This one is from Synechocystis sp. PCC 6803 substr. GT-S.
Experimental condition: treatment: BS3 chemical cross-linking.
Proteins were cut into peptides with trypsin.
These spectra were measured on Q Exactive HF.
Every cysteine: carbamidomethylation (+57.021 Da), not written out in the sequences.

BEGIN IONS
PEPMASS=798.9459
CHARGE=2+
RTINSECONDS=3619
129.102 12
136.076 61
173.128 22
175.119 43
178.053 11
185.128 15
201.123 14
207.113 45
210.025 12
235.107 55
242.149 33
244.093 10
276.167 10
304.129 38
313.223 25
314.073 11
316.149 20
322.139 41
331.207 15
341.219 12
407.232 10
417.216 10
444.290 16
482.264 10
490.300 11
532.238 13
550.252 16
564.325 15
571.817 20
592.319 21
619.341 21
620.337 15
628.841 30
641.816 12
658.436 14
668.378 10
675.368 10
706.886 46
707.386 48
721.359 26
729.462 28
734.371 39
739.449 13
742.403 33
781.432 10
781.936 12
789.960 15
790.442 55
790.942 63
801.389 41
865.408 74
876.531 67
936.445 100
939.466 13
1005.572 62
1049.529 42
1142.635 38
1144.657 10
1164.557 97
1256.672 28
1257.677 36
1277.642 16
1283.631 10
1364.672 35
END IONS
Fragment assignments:
  175.119 y1 +R
  331.207 y3 +GV
  444.290 y4 +L
  729.462 y7 +ATI
  876.531 y8 +F
  1005.572 y9 +E
  1142.635 y10 +H
  571.817 y10 2+
  1256.672 y11 +N
  628.841 y11 2+
  706.886 y13 2+ +GV
  742.403 y14 2+ +A
  185.128 b2 +IA
  242.149 b3 +G
  341.219 b4 +V
  592.319 b6 +NH
  721.359 b7 +E
  939.466 b9 +FA
  313.223 a4
  564.325 a6
  707.386 y13 2+ isotope
  1257.677 y11 isotope
Best match: IAGVNHEFATILGVR
Assignment confidence: almost certain
Other candidates: none
Mods: none; Chemical formula: C72H117N21O20; Theoretical neutral mass: 1595.8784 Da; Explained intensity: 37%; Cleavages seen: 12 of 14; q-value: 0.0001; Protein match: DNA-directed RNA polymerase subunit alpha (rpoA, P73297); Neutral mass: 1595.877 Da; Stretches of unproven order: T10-I11, G13-V14